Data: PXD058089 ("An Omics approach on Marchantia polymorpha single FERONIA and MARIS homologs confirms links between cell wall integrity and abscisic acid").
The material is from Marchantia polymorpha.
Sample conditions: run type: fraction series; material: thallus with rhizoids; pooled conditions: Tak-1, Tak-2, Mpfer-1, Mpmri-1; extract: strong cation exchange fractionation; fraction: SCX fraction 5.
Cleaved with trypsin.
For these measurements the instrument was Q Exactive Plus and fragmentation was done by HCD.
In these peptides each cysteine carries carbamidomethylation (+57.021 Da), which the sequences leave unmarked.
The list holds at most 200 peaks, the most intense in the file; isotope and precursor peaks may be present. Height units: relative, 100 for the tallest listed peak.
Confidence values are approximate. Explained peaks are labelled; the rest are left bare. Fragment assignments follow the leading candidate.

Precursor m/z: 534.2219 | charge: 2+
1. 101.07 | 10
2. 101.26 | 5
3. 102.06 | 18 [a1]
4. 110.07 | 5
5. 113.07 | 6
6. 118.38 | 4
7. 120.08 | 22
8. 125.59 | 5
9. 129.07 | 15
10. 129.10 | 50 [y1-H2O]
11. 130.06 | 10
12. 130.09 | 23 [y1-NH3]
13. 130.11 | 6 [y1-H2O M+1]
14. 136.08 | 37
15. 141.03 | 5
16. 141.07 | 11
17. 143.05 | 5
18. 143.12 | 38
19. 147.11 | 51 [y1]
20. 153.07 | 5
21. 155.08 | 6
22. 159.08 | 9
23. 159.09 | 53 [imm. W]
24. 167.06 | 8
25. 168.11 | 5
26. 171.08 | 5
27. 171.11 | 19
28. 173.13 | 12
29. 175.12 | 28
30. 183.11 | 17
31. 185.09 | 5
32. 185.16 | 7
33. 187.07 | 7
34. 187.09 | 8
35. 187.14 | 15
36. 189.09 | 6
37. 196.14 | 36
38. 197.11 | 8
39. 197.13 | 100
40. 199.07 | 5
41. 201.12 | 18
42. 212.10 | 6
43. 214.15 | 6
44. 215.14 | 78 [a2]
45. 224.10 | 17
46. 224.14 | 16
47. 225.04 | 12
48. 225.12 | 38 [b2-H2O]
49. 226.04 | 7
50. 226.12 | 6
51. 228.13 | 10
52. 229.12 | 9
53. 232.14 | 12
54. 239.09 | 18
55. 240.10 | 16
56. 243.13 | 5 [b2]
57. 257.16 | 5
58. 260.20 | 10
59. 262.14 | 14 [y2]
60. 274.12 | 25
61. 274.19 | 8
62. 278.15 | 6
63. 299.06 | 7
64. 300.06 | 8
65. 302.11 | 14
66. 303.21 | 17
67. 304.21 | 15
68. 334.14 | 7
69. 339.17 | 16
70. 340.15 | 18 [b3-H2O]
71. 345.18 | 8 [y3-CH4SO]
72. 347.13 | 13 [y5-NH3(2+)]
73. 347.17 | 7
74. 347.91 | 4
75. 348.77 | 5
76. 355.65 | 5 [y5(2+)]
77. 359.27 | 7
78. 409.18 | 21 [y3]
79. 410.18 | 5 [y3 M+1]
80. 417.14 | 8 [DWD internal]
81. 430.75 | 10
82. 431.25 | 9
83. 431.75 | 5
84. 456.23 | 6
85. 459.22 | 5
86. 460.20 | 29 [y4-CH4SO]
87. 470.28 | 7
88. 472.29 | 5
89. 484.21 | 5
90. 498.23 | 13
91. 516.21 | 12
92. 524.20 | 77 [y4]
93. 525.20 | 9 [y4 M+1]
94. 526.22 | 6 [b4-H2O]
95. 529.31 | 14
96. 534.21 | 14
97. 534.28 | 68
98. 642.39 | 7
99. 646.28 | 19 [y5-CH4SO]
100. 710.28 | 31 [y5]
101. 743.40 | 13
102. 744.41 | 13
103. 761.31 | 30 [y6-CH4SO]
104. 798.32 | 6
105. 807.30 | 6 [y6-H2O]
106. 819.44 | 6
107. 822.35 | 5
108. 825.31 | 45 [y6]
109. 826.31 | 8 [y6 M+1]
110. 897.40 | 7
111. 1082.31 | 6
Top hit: ELDWDM[Oxidation]DK
Match confidence: high, 99%
Modifications: oxidation on M6
Chemical formula: C45H66N10O18S
Precursor mass error: +1.4 ppm
Intensity explained: 39%
Precursor neutral mass: 1066.429 Da
Order taken from the database: E1-L2